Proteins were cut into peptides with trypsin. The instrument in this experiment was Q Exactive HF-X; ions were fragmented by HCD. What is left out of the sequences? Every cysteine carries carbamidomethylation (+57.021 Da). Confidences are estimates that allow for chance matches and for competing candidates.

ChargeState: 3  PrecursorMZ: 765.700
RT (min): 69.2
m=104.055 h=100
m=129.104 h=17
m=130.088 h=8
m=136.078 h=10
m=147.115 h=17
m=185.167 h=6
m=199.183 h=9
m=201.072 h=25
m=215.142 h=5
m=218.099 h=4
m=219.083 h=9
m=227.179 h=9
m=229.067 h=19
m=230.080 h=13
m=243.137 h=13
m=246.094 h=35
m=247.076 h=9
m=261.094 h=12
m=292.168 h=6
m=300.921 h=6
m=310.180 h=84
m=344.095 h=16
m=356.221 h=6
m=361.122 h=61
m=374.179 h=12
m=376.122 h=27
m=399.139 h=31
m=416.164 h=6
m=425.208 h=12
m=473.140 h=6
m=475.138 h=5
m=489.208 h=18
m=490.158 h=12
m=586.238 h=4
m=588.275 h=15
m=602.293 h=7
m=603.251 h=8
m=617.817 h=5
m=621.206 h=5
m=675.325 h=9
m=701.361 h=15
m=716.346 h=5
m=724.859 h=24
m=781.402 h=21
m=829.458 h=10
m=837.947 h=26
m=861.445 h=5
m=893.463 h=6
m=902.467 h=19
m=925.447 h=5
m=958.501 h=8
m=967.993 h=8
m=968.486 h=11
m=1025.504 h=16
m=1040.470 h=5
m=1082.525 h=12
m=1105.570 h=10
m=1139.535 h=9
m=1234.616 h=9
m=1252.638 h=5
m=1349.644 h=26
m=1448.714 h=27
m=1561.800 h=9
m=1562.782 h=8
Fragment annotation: 147.115 y1 +K; 310.180 y2 +Y; 425.208 y3 +D; 588.275 y4 +Y; 701.361 y5 +L; 829.458 y6 +K; 958.501 y7 +E; 1105.570 y8 +F; 1234.616 y9 +E; 617.817 y9(2+); 1349.644 y10 +D; 675.325 y10(2+); 1448.714 y11 +V; 724.859 y11(2+); 1561.800 y12 +I; 781.402 y12(2+); 837.947 y13(2+) +L; 902.467 y14(2+) +E; 967.993 y15(2+) +M; 1025.504 y16(2+) +D; 1082.525 y17(2+) +N; 246.094 b2 +MN; 361.122 b3 +D; 621.206 b5 +ME; 129.104 y1-H2O; 130.088 y1-NH3; 292.168 y2-H2O; 716.346 y11-NH3(2+); 893.463 y14-H2O(2+); 229.067 b2-NH3; 344.095 b3-NH3; 475.138 b4-NH3; 218.099 a2; 199.183 internal LI-CO; 215.142 internal EL-CO; 219.083 internal DM-CO; 227.179 internal LI; 230.080 internal ND; 243.137 internal EL; 247.076 internal DM; 261.094 internal ME; 356.221 internal ELI; 374.179 internal MEL; 376.122 internal DME; 489.208 internal DMEL; 104.055 immonium M; 136.078 immonium Y; 968.486 y15(2+)+i
Best hit: MNDMELIVDEFEKLYDYK
Confidence: very strong, 99%
PTMs: none
Monoisotopic mass: 2294.0487 Da
Intensity explained: 85%
Backbone bonds with an ion: 17 of 17
Protein: ATP synthase subunit delta (atpH, A0AAW9K4M0)
Order not shown by the fragments: none